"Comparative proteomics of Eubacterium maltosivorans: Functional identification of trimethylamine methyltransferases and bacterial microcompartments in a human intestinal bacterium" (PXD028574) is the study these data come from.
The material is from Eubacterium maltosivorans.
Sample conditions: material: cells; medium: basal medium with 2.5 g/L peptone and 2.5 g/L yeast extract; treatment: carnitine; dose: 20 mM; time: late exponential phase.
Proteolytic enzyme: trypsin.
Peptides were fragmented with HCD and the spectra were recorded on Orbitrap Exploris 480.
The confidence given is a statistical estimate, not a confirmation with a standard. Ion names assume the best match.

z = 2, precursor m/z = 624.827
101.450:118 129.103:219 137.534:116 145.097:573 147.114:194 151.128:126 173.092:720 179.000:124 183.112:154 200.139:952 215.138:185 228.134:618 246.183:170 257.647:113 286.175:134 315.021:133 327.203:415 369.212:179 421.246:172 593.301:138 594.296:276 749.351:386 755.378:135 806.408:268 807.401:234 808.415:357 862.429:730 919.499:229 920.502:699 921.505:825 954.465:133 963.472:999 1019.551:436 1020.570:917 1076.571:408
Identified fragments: {"963.472": "y8", "862.429": "y7", "173.092": "b2", "145.097": "a2", "1076.571": "y9", "749.351": "y6", "129.103": "y1-H2O", "147.114": "y1", "369.212": "b4-H2O", "246.183": "y2", "286.175": "b3"}
Best candidate: TALTLDDC[+71.0371]VVK 0.70; else something unlisted 0.30
Measured neutral mass: 1247.639 Da